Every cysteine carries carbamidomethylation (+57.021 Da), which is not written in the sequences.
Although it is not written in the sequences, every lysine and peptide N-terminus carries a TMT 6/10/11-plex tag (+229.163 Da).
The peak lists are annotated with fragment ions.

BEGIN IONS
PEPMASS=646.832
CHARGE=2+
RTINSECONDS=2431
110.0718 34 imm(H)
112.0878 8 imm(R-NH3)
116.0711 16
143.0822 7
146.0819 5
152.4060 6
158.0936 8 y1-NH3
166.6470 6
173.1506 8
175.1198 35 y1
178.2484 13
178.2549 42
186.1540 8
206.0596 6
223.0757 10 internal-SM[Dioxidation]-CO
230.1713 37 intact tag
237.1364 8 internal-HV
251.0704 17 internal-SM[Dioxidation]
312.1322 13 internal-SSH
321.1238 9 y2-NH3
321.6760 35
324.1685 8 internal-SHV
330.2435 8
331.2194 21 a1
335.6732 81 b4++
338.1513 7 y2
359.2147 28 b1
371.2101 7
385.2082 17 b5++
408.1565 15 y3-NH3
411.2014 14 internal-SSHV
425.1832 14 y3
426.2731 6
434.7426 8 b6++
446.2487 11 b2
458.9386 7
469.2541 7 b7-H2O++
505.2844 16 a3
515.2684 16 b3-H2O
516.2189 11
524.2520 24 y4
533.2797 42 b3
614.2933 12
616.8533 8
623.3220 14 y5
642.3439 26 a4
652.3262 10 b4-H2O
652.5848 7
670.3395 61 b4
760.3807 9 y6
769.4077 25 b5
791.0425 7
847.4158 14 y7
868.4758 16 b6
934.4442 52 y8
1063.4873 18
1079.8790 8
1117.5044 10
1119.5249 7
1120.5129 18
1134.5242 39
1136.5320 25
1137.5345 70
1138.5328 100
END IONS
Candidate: ESSHVVSM[Dioxidation]R (good)
Modified residues: dioxidation on M8; Calculated mass: 1291.6393 Da; Share of listed intensity explained: 58%; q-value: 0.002; From protein: Glycerol operon regulatory protein (Dhaf_4386, B8FVI9); Residues: 119-127; Precursor neutral mass: 1291.649 Da

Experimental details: Derived from Desulfitobacterium hafniense DCB-2. Digestion: trypsin. The fragmentation method was HCD, and the measurements were made on Orbitrap Fusion Lumos.